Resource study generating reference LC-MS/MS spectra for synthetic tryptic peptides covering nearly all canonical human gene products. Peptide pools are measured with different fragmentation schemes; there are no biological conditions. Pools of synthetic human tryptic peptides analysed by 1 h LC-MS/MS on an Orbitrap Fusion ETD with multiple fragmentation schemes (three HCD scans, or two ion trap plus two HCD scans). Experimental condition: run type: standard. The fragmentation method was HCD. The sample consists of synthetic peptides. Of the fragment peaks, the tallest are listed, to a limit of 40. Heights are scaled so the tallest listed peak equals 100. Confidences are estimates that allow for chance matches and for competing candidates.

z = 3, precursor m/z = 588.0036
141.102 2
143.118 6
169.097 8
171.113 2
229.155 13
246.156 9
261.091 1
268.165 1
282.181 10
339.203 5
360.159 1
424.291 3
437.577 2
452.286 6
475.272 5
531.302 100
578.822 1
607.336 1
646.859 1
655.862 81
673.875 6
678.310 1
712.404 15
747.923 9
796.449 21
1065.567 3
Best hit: GLPALPTQSGLLPRDAR (highly likely, 90%)
Mods: none
Chemical formula: C77H132N24O23
Observed mass: 1760.989 Da
Marked peaks:
- 531.302: y15^3
- 655.862: y12^2
- 796.449: y15^2
- 712.404: y13^2
- 282.181: internal LPA
- 747.923: y14^2
- 246.156: y2
- 169.097: internal PA
- 452.286: b5
- 143.118: a2
- 339.203: b4
- 424.291: a5
- 141.102: internal PA-CO
- 171.113: b2
- 607.336: y11^2
- 268.165: b3
- 646.859: y12-H2O^2